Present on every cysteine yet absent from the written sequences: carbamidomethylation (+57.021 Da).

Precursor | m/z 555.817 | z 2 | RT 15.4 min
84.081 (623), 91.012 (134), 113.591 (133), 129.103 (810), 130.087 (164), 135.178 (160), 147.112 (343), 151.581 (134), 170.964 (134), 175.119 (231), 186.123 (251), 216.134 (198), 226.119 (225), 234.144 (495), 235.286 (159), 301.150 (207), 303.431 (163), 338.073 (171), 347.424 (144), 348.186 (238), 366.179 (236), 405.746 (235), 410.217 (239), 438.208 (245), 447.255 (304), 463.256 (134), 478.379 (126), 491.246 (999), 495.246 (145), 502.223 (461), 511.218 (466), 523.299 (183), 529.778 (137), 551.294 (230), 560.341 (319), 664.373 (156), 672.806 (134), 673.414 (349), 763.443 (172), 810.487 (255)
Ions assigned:
y1-H2O	129.103
K-NH3 immonium	84.081
y2	234.144
y6	673.414
y1	147.112
y5	560.341
y4	447.255
y7	810.487
b2	186.123
b4	438.208
a4	410.217
y3	348.186
int. DHL	366.179
y7²⁺	405.746
b5	551.294
b3	301.150
y2-H2O	216.134
a5	523.299
b7	763.443
y1-NH3	130.087
b6	664.373
y8²⁺	463.256
Proposed peptide: GKDHLIVNSK - 99%
Mods: none
Backbone bonds with an ion: 8 of 9
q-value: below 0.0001
Neutral mass: 1109.619 Da

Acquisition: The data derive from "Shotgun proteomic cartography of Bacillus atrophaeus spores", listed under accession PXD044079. The material is from Bacillus atrophaeus ATCC 9372. Sample details: strain: ATCC 9372; material: spores; extract: SDS-PAGE single band, trypsin digest. Enzymatic digestion was performed using trypsin. Data were collected on Q Exactive HF.